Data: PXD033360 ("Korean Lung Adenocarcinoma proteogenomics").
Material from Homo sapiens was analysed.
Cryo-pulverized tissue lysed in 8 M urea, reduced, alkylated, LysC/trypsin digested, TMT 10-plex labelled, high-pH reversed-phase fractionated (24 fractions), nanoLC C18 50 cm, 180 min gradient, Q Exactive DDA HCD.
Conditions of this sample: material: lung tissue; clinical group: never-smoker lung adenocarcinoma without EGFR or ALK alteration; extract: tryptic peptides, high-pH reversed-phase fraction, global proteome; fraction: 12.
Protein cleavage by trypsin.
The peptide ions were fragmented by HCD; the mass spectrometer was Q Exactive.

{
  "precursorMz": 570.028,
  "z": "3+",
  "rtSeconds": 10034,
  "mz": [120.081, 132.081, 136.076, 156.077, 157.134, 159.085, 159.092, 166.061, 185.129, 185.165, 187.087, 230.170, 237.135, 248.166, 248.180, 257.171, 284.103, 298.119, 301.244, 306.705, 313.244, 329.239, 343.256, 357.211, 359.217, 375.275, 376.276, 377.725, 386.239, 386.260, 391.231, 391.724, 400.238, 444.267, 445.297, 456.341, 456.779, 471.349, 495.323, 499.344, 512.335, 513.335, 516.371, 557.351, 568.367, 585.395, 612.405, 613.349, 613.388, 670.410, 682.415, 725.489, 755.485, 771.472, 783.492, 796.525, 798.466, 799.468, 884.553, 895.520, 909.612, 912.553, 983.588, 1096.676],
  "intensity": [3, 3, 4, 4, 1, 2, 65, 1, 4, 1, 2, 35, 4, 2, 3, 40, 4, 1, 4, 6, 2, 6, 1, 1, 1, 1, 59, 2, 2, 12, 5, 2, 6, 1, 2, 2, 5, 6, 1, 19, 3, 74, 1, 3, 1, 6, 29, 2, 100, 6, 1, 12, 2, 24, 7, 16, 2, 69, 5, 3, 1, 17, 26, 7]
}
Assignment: [TMT6plex]-VGLNWLALVHK[TMT6plex]
Certainty: 0.99
Modified residues: a TMT 6/10/11-plex tag on the N-terminus and a TMT 6/10/11-plex tag on K11
Theoretical neutral mass: 1707.0601 Da
Share of listed intensity explained: 88%
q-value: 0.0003
Source protein: SWI/SNF-related matrix-associated actin-dependent regulator of chromatin subfamily A containing DEAD/H box 1 (SMARCAD1, Q9H4L7)
Protein positions: 503-513
Protein's organism: Homo sapiens
Precursor neutral mass: 1707.062 Da
Order not shown by the fragments: none
Fragment assignments: int LA-CO (157.134); immonium W (159.092); int LA (185.129); cleaved tag (230.170); int VH (237.135); y(2)++ (257.171); a(1) (301.244); y(3)++ (306.705); b(1) (329.239); y(1) (376.276); b(2) (386.260); a(3) (471.349); y(2)-H2O (495.323); b(3) (499.344); y(2) (513.335); a(4) (585.395); y(3) (612.405); b(4) (613.388); y(4) (725.489); a(5) (771.472); y(5) (796.525); b(5) (799.468); a(6) (884.553); b(6)-NH3 (895.520); y(6) (909.612); b(6) (912.553); b(7) (983.588); b(8) (1096.676)